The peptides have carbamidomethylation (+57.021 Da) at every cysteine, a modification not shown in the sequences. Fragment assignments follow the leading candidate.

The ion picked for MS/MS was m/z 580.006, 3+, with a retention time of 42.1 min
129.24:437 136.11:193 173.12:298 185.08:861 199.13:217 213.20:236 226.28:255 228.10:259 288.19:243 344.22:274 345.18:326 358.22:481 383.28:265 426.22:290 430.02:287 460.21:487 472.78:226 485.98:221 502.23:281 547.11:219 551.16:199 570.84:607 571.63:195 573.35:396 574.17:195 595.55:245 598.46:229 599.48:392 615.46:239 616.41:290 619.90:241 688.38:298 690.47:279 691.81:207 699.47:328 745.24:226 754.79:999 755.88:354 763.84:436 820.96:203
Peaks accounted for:
- 358.22: y3
- 599.48: y5
- 699.47: y11^2
- 763.84: y12^2
- 547.11: y13^3
- 213.20: b2
- 129.24: y1-H2O
- 185.08: a2
Call: VIQKNWQELIKPNK
Confidence: 90%
Theoretical neutral mass: 1736.9937 Da
Cleavages seen: 5 of 13
Protein match: DNA-directed RNA polymerase subunit alpha (rpoA, B7L0S5)
Location: 2-15
Measured neutral mass: 1736.996 Da

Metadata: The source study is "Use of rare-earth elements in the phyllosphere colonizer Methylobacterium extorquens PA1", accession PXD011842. Source organism: Methylorubrum extorquens PA1. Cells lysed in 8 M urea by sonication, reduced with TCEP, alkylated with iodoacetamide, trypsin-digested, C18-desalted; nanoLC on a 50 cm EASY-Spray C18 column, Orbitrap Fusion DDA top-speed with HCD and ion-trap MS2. Conditions of this sample: strain: PA1; material: bacterial cells; setting: in planta (Arabidopsis thaliana phyllosphere). Protein cleavage by trypsin. The peptide ions were fragmented by HCD; the mass spectrometer was Orbitrap Fusion. Fragment m/z values are accurate only to about 0.5.